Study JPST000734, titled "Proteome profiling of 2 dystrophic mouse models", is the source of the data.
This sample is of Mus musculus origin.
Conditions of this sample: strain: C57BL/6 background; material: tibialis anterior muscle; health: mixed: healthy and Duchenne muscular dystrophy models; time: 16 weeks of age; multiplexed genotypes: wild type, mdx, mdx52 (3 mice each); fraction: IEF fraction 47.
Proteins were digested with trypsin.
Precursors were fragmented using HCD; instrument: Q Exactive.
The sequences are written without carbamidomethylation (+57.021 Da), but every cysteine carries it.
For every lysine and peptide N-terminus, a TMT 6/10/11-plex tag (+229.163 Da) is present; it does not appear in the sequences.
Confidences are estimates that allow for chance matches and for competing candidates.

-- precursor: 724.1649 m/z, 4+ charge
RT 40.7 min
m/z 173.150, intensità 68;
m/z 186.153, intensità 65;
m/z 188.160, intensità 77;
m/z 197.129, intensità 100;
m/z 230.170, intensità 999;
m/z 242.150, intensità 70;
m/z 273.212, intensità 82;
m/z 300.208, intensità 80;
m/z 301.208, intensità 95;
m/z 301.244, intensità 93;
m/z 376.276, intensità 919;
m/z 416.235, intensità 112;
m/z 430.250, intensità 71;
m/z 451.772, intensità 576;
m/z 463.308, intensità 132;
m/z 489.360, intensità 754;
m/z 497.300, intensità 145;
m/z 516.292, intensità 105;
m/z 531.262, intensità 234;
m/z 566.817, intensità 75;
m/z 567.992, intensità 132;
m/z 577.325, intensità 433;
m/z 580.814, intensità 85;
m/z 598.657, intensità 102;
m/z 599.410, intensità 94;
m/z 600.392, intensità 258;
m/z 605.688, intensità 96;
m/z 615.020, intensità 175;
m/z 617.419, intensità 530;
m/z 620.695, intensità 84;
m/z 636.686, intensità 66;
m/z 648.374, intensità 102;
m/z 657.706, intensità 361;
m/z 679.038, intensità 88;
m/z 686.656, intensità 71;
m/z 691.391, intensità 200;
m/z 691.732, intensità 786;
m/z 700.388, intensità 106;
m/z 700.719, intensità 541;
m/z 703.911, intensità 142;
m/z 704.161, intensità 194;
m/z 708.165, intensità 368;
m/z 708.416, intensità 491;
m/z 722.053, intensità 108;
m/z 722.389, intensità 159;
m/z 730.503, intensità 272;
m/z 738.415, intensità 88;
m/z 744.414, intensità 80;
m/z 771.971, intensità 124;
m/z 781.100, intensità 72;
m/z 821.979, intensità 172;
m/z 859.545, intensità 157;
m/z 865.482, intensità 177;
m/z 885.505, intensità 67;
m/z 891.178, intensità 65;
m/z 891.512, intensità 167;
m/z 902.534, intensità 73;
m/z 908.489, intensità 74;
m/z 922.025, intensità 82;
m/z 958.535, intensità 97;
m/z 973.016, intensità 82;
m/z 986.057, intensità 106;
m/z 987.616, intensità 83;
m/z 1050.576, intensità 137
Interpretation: AQ[Deamidated]KDEEKM[Oxidation]EIQEIQLK
Certainty: secure, 99%
Modified residues: deamidation on Q2 and oxidation on M8
Theoretical neutral mass: 2892.6290 Da
Matched intensity: 50%
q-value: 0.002
Source protein: Tropomyosin alpha-1 chain (Tpm1, P58771)
Observed mass: 2892.630 Da
Matched peaks:
- cleaved tag, 230.170
- a1+, 273.212
- b1+, 301.208
- y1+, 376.276
- b2+, 430.250
- b4++, 451.772
- y2+, 489.360
- b5++, 516.292
- b6++, 580.814
- b9+++, 598.657
- y3-H2O+, 599.410
- y3-NH3+, 600.392
- y3+, 617.419
- b11+++, 679.038
- prec-CH4SO++++, 708.165
- prec-CH4SO++++ M+1, 708.416
- b12+++, 722.053
- b12+++ M+1, 722.389
- y4+, 730.503
- y5+, 859.545
- b4-NH3+, 885.505
- b4+, 902.534